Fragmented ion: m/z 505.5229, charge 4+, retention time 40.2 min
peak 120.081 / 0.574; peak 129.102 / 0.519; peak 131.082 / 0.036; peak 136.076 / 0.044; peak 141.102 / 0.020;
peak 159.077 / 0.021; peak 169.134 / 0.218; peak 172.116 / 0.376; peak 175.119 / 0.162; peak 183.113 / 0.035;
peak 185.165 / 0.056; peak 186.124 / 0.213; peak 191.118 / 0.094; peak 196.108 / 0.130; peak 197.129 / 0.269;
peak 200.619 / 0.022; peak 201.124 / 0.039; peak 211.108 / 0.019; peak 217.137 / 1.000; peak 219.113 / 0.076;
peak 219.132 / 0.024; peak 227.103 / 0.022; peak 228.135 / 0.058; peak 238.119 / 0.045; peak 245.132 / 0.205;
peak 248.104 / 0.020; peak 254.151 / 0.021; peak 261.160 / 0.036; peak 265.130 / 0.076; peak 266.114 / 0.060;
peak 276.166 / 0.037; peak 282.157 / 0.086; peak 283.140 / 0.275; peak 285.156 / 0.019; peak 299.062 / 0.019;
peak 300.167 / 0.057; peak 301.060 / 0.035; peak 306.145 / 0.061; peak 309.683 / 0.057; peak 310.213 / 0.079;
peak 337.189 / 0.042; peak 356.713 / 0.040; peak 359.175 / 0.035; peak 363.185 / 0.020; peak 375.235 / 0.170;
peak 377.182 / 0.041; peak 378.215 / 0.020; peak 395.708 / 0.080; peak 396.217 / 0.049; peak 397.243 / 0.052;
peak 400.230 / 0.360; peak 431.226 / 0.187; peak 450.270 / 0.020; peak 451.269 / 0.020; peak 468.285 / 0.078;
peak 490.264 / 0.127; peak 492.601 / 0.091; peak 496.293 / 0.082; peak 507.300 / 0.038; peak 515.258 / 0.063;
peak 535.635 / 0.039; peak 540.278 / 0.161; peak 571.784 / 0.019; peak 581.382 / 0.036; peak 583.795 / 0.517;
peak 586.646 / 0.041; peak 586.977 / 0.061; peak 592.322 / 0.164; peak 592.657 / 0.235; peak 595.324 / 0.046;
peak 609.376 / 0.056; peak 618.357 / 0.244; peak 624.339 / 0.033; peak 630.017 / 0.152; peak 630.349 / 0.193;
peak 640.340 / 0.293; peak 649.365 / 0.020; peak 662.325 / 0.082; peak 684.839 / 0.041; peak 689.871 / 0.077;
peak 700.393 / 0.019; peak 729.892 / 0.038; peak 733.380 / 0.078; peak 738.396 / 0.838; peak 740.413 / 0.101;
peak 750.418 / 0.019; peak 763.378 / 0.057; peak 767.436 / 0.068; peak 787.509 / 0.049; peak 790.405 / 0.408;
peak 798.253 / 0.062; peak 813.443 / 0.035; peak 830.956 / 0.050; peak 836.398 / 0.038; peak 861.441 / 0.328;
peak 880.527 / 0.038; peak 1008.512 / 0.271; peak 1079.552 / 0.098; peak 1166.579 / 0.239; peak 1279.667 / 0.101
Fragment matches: 120.08 immonium F; 131.08 int(SA-CO); 159.08 int(SA); 169.13 int(PV-CO); 175.12 y1; 183.11 int(IS-H2O); 186.12 int(GK); 191.12 int(AF-CO); 197.13 int(PV); 201.12 int(IS); 217.14 a2; 219.11 int(AF); 228.14 int(LN); 245.13 b2; 276.17 y2; 285.16 int(LNG); 300.17 int(NGK); 306.15 int(SAF); 309.68 y5(2+); 310.21 int(PVI); 359.18 b3; 375.24 y3; 377.18 int(SAFA); 395.71 y7(2+); 397.24 int(PVIS); 431.23 y8(2+); 468.29 int(PVISA); 490.26 y4; 492.60 y14(3+); 540.28 y10(2+); 583.80 y11(2+); 592.32 y17(3+); 592.66 y17(3+) isotope; 618.36 y5; 630.02 y18(3+); 630.35 y18(3+) isotope; 640.34 y12(2+); 689.87 y13(2+); 733.38 y6; 738.40 y14(2+); 740.41 b7; 790.41 y7; 830.96 y16(2+); 861.44 y8; 1008.51 y9; 1079.55 y10; 1166.58 y11; 1279.67 y12
First choice: MLNGKPVISAFAGDKDVTR, 0.99
PTMs: none | Monoisotopic mass: 2018.0619 Da | Protein's organism: Homo sapiens | Precursor neutral mass: 2018.062 Da | Residues whose order the peaks leave open: G4-K5

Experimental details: In terms of species, the sample is from Homo sapiens. The spectra were recorded with HCD fragmentation.